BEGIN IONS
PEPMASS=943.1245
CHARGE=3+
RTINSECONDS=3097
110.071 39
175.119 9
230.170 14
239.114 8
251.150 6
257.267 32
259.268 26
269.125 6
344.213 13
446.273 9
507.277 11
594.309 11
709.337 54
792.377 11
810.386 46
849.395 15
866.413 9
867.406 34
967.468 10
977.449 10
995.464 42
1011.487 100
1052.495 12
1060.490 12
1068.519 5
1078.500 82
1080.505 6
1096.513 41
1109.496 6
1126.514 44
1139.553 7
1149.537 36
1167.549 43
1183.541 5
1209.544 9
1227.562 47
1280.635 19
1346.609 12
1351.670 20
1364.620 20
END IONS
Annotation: y1 at 175.119 | y4 at 446.273 | y10 at 1011.487 | b1 at 344.213 | b2 at 507.277 | b3 at 594.309 | b4 at 709.337 | b5 at 810.386 | b6 at 867.406 | b7 at 995.464 | b8 at 1096.513 | b9 at 1167.549 | b10 at 1280.635 | b11 at 1351.670 | y12-NH3 at 1209.544 | y13-NH3 at 1346.609 | b5-H2O at 792.377 | b6-H2O at 849.395 | b7-H2O at 977.449 | b8-H2O at 1078.500 | b9-H2O at 1149.537 | a7 at 967.468 | a8 at 1068.519 | a9 at 1139.553 | internal HT at 239.114 | internal IH at 251.150 | immonium H at 110.071 | tag ion at 230.170
Call: [+229.1629]-NYSDTGQTAIAIHTNGGSSYNLGTR 90%
Formula: C116[13C]4H188N35[15N]O43
Calculated mass: 2826.3736 Da
Explained intensity: 76%
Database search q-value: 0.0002
Organism: Bacillus subtilis
Residues the ladder does not order: I12-N15, G16-N21, L22-T24

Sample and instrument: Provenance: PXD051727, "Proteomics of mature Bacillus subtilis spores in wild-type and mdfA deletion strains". Taxonomy: Bacillus subtilis PY79. The digestion used trypsin. Instrument of acquisition: Orbitrap Fusion.